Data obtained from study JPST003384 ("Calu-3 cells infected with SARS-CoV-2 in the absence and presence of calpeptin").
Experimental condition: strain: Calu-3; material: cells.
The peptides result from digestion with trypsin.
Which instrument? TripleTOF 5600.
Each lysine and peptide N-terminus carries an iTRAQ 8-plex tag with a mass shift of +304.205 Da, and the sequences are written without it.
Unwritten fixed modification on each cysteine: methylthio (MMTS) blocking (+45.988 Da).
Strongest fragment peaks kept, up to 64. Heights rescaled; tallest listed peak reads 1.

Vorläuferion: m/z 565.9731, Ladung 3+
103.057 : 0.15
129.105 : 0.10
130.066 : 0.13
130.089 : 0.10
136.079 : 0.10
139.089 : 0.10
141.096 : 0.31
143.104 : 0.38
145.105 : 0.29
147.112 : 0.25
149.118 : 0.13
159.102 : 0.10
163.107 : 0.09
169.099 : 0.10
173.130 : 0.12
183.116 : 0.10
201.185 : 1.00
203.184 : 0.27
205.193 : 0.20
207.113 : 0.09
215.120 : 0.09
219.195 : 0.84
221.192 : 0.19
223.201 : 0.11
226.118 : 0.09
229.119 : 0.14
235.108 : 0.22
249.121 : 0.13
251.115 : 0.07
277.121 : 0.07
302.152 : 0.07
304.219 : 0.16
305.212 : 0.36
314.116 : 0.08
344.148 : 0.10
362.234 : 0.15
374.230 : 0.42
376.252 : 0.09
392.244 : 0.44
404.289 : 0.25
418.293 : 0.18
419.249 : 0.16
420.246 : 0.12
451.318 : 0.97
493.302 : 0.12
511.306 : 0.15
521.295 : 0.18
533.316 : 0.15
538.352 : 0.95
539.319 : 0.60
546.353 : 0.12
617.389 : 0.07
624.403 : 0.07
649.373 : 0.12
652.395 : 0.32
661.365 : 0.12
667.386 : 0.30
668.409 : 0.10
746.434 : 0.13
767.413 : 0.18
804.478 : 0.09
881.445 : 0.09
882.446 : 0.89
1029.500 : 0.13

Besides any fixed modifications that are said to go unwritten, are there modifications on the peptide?
No, none.

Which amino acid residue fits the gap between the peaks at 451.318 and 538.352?
Subtraction gives 87.034, which matches the residue mass of serine (S) (87.032).

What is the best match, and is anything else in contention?
SFLDDFESK (firm, 99%)

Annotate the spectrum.
305.21 [cleaved tag], 392.24 [b1], 451.32 [y1], 521.30 [b2-H2O], 538.35 [y2], 539.32 [b2], 624.40 [a3], 649.37 [y3-H2O], 652.40 [b3], 667.39 [y3], 767.41 [b4], 882.45 [b5], 1029.50 [b6]

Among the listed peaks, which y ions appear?
y1, y2 and y3.

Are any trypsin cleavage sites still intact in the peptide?
Missed sites: 0.

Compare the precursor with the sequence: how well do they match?
Error -0.1 ppm vs. calculated m/z 565.9732.

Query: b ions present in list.
b1, b2, b3, b4, b5 and b6.